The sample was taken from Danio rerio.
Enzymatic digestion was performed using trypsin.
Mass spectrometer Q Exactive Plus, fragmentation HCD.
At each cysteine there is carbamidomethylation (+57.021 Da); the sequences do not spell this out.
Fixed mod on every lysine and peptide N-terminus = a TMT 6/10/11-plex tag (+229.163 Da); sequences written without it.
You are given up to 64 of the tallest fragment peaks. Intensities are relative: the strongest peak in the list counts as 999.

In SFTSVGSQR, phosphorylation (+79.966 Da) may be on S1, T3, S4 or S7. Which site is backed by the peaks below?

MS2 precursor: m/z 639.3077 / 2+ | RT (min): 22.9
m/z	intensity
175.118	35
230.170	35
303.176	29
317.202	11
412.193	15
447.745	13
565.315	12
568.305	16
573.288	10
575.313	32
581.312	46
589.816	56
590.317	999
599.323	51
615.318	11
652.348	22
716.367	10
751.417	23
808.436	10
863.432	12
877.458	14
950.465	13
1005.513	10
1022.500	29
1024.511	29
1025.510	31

Site assignment: S7 (SFTSVGS[Phospho]QR). The ion evidence from b_4 at 652.348, b_5 at 751.417 and b_6 at 808.436 matches a modified S7 and not a modification on S4. A fit to b_3 at 565.315, b_4 at 652.348 and b_5 at 751.417 is obtained with S7 and not with T3. S7 accounts for b_3 at 565.315, b_4 at 652.348 and b_5 at 751.417, which S1 cannot do.

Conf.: 99%
Peak assignments: y_1 175.12 | cleaved tag 230.17 | y_2 303.18 | b_1 317.20 | b_3 565.32 | precursor-98(2+) 590.32 | y_6-98 615.32 | b_4 652.35 | y_7-98 716.37 | b_5 751.42 | b_6 808.44 | y_8-98 863.43 | b_7-98 877.46 | b_8-98 1005.51